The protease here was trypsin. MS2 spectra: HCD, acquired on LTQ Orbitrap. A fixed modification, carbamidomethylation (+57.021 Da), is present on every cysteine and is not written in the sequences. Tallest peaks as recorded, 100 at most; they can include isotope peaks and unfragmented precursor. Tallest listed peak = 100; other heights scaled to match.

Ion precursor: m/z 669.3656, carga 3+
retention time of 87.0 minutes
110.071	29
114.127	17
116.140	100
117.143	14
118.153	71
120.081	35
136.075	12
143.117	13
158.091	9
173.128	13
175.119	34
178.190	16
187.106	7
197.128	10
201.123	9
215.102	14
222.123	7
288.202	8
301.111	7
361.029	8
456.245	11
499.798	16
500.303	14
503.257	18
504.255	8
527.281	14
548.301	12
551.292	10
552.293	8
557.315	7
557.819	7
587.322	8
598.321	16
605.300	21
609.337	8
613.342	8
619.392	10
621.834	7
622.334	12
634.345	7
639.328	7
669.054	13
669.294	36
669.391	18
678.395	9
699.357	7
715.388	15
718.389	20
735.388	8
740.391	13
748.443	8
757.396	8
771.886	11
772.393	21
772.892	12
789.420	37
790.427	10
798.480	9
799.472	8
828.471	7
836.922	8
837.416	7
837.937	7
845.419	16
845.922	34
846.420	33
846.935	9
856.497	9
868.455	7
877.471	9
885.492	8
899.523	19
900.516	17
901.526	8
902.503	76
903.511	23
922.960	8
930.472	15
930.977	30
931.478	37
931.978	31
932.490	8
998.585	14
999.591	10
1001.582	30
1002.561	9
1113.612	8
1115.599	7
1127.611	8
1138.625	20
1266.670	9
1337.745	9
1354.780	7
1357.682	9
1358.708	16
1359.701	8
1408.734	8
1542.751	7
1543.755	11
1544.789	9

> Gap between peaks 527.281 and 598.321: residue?
The match is alanine (A): gap 71.040, residue mass 71.037.

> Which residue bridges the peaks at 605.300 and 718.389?
A gap of 113.089 fits leucine or isoleucine (L/I), residue mass 113.084.

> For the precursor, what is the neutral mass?
2005.075 Da, which is the difference m/z − 1.00728 multiplied by 3.

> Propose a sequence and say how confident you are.
[+28.0313]-ADLQAAAAQHVLALTGAGSGR, 0.90

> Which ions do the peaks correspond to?
110.071: imm H; 158.091: y1-NH3; 175.119: y1; 187.106: a2; 215.102: b2; 456.245: b4; 503.257: b10++; 527.281: b5; 598.321: b6; 605.300: y7; 609.337: b12++; 718.389: y8; 740.391: b8; 772.393: y9-NH3; 789.420: y9; 790.427: y9 iso1; 868.455: b9; 885.492: y10-NH3; 902.503: y10; 903.511: y10 iso1; 1001.582: y11; 1138.625: y12; 1266.670: y13; 1337.745: y14

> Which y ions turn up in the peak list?
y1, y7, y8, y9, y10, y11, y12, y13 and y14.

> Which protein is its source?
Protein HGH1 homolog (Hgh1, Q8C3I8), residues 40 to 60.

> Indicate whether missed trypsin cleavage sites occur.
Count: 0.